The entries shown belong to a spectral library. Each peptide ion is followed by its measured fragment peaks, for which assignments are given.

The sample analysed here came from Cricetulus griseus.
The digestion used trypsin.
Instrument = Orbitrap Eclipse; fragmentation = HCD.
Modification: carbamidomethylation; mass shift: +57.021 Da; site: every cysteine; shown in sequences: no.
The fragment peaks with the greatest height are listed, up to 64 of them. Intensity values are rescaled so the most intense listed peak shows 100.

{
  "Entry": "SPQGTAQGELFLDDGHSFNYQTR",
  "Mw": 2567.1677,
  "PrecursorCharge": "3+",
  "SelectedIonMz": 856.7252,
  "mz": [185.092,187.144,201.123,221.127,226.118,231.112,249.122,319.196,344.197,355.142,357.142,449.240,500.192,502.188,517.173,535.273,634.338,670.304,681.322,713.314,723.347,723.852,732.359,735.383,765.318,800.358,810.340,812.307,816.379,827.721,828.340,838.309,839.335,847.418,847.909,848.398,849.425,850.726,915.428,949.935,1005.451,1013.973,1035.512,1046.514,1049.479,1100.022,1100.507,1109.515,1120.004,1128.523,1129.499,1140.585,1149.558,1150.547,1206.567,1224.540,1263.591,1333.604,1339.573,1350.623,1452.658,1463.713,1464.734,1599.717],
  "intensity": [16.8,14.1,22.8,34.2,16.9,50.7,51.1,29.9,39.1,22.8,23.3,15.2,16.5,30.2,13.5,51.6,22.0,17.6,13.8,16.0,13.4,19.7,27.6,24.8,33.9,26.5,12.8,20.2,18.2,33.6,61.4,65.4,29.1,12.6,28.4,19.7,47.4,13.7,43.9,63.5,25.0,15.6,44.4,14.0,24.8,18.3,17.3,21.9,14.2,58.6,16.5,21.2,26.4,13.4,39.8,15.4,80.9,21.8,26.9,100.0,25.9,27.9,17.9,17.5],
  "annotation": ["b2","","","","","","","","","","","","","","","","","b7","y5","","","","","","","y13^2","","","","y22^3","","","","","y14-H2O^2","y14-NH3^2","","prec-H2O^3","y7","y16^2","y17-NH3^2","y17^2","","","y18^2","y19^2","","y9","y20-NH3^2","y20^2","","","","","","y10","","","y11","","y12","","","y13"]
}
Conf.: 99%

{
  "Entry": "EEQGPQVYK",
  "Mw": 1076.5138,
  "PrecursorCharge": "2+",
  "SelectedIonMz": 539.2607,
  "mz": [115.087,120.080,129.065,129.101,130.086,136.076,140.426,142.122,147.112,157.134,175.119,187.143,195.076,197.128,204.851,213.087,215.139,223.070,226.119,231.097,241.080,258.109,259.091,283.140,310.176,317.683,325.185,369.139,382.208,394.173,401.214,409.244,417.216,418.222,419.220,426.162,473.737,493.235,521.249,530.258,534.254,634.353,635.346,647.292,648.295,673.349,691.372,748.334,749.343,750.341,751.354,801.425,802.406,819.428,846.389,861.419,862.422,863.425,864.410,894.400,963.467,964.472,989.083],
  "intensity": [9.0,11.8,24.7,41.0,32.2,11.3,7.0,14.4,74.6,7.2,14.2,73.5,34.4,25.8,6.7,30.8,56.0,9.8,28.5,44.3,65.6,17.0,19.6,30.9,69.2,7.7,10.3,30.9,12.2,23.7,35.7,18.9,10.2,12.3,9.3,18.9,13.3,14.9,9.7,9.3,8.7,48.3,14.1,21.7,37.8,7.3,100.0,42.7,84.9,98.3,22.7,9.5,60.4,25.0,8.1,28.6,67.3,87.0,17.8,12.4,24.9,67.4,12.9],
  "annotation": ["","","","y1-H2O","y1-NH3","imm(Y)","","","y1","","","","","","","","","","","a2","b2-H2O","","b2","int. QGP","y2","y5^2","int. PQV","b3-H2O","int. GPQV","","","y3","","","","b4-H2O","","","","prec-H2O^2","","y5","","","","","y6","","","b7-H2O","","","y7-NH3","y7","","","","","","","","",""]
}
Conf.: 99%

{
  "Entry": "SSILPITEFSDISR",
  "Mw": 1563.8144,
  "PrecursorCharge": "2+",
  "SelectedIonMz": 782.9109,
  "mz": [159.091,169.134,171.113,173.128,175.118,183.148,199.180,201.123,202.081,211.143,215.138,231.111,243.134,249.123,259.106,263.086,270.144,288.155,288.202,375.234,401.238,402.244,403.249,454.301,502.318,573.793,577.299,582.796,614.401,639.339,639.851,708.402,722.366,724.359,785.503,807.419,853.402,874.929,893.465,900.529,920.481,939.439,954.450,1031.567,1032.574,1033.568,1037.002,1067.526,1077.524,1146.580,1147.552,1148.534,1149.548,1161.609,1162.616,1164.586,1206.587,1248.645,1249.633,1250.670,1267.595,1277.674,1363.689,1443.725],
  "intensity": [3.8,2.6,2.1,14.3,6.6,10.1,3.3,8.3,3.7,6.7,3.8,2.4,3.8,5.4,2.3,2.5,41.9,20.0,3.1,2.7,2.8,3.2,3.3,3.4,2.6,2.1,2.8,17.3,5.2,6.5,2.8,2.9,3.8,6.3,6.1,3.6,6.2,2.8,3.0,7.2,13.1,2.7,20.0,4.4,10.8,12.5,3.4,6.2,3.4,3.4,3.2,3.4,5.6,2.2,5.0,100.0,2.1,3.2,6.0,4.4,2.2,5.0,6.1,3.3],
  "annotation": ["","","","int. SI-CO","y1","int. LP-CO","","int. SI","","int. LP","int. IT","","","","","","b3-H2O","b3","","y3","b4","","","","","y10-H2O^2","","y10^2","","y11^2","","","","y6","","","y7","","","","","","y8","","","","","y9","","y10-H2O","y10-NH3","","","","","y10","","","","","","y11","",""]
}
Conf.: 99%

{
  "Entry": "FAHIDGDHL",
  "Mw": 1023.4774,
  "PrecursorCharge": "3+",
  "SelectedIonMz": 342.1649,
  "mz": [110.071,120.069,120.080,129.102,130.086,132.102,136.075,147.112,159.113,166.061,175.087,175.119,181.109,183.112,187.108,192.077,199.181,201.123,209.103,213.159,215.139,223.154,229.118,233.163,235.107,245.093,246.127,251.150,260.196,269.159,272.172,276.165,288.203,301.172,306.695,322.189,324.146,356.170,359.202,359.666,360.027,373.664,385.256,403.693,405.226,420.228,423.196,425.139,430.204,437.210,439.211,441.212,472.322,498.340,506.265,510.230,538.224,552.249,556.233,570.258,585.368,609.263,651.302,669.314],
  "intensity": [38.1,3.6,100.0,13.8,4.2,3.1,7.7,10.7,4.8,4.8,3.3,6.5,5.2,5.2,6.8,6.2,2.5,4.5,22.2,2.8,3.5,2.5,3.0,4.2,17.4,2.2,5.6,2.5,6.4,4.8,3.4,2.4,4.1,5.0,2.4,4.9,3.3,6.5,5.0,6.6,8.8,5.7,2.7,8.8,2.8,13.6,4.1,2.6,2.2,3.0,11.9,12.0,3.7,6.9,8.7,2.7,5.7,4.5,11.5,11.9,13.9,5.0,3.0,11.9],
  "annotation": ["imm(H)","","imm(F)","","","y1","","","","","","","int. AH-CO","","","","","int. ID-CO","int. AH","","","","int. ID","","","","","y2-H2O","","y2","","","","","","","","b3","","","","","","y7^2","","","y4-H2O","int. DGDH","y8-H2O^2","int. AHID","y8^2","y4","","","","","y5-H2O","","y5","","","","y6-H2O","y6"]
}
Conf.: 99%

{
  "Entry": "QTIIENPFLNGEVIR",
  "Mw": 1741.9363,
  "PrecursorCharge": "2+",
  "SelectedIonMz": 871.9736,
  "mz": [175.119,185.092,185.165,199.180,212.102,230.113,243.135,253.092,258.142,307.177,308.161,325.186,343.197,350.219,357.176,411.260,435.248,438.271,439.257,523.309,567.320,654.430,681.349,682.347,687.373,726.374,732.416,733.425,759.409,760.375,780.070,783.385,795.400,800.450,801.413,801.743,854.459,855.447,862.972,863.472,863.959,866.769,869.487,897.457,945.001,947.523,996.542,1007.020,1044.582,1071.548,1133.577,1158.624,1182.618,1183.591,1242.519,1243.554,1270.647,1287.660,1298.617,1299.644,1400.757,1401.748,1513.818,1569.813],
  "intensity": [15.8,10.3,10.0,6.6,25.5,36.2,9.0,8.8,9.0,6.0,7.1,24.8,22.8,7.9,6.5,11.6,8.3,8.1,9.3,11.7,7.3,8.0,6.1,9.3,23.1,6.5,6.7,7.9,12.9,6.4,6.6,9.3,6.8,12.0,19.2,11.2,17.3,8.6,23.0,36.9,12.2,7.0,11.3,7.3,6.7,7.8,6.5,9.3,100.0,6.3,6.2,44.0,6.1,13.5,10.0,7.7,7.6,45.8,6.3,7.3,30.8,33.3,11.0,8.4],
  "annotation": ["y1","","","","b2-H2O","b2","int. IE","","","","","b3-H2O","b3","","int. IEN","","","b4-H2O","b4-NH3","","b5-H2O","","b6-H2O","b6-NH3","y6","","","","","","","","","y7","","","","","prec-H2O^2","prec-NH3^2","","","","","","y8","","","y9","","","y10","","","","","y11-NH3","y11","","","y12","","y13",""]
}
Conf.: 99%